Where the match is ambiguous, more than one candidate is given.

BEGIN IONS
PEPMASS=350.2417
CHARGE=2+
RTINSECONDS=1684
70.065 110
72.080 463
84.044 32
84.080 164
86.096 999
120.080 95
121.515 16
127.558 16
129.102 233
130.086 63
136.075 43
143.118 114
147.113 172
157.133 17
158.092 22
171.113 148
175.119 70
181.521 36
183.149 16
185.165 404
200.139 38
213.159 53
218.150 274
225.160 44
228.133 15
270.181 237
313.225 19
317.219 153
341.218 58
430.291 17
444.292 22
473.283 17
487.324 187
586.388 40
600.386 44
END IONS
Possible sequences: {"LVGIVAK": "high"}
Modified residues: none | Formula: C33H62N8O8 | Calculated monoisotopic mass: 698.4691 Da | Explained intensity: 85% | Bonds covered: 6 of 6 | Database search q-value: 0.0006 | Protein: Heat shock protein (TGME49_251780, A0A125YYP6) | Residues: 154-160 | Taxon: Toxoplasma gondii | Order taken from the database: none
Ion assignments: 86.096 (Imm-L/I), 72.080 (Imm-V), 185.165 (a2), 218.150 (y2), 270.181 (b3), 129.102 (y1-H2O), 487.324 (y5), 147.113 (y1), 84.080 (Imm-K-NH3), 317.219 (y3), 171.113 (int(GI)), 143.118 (int(GI-CO)), 130.086 (y1-NH3), 341.218 (int(GIVA)), 213.159 (b2), 586.388 (y6), 200.139 (y2-H2O)

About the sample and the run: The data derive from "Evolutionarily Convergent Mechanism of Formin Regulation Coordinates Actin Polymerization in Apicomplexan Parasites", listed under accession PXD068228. Taxon: Toxoplasma gondii ME49. The sample: strain: ME49; extract: in-gel tryptic digest. For digestion, trypsin was used. Measurements were performed with Orbitrap Eclipse as the instrument.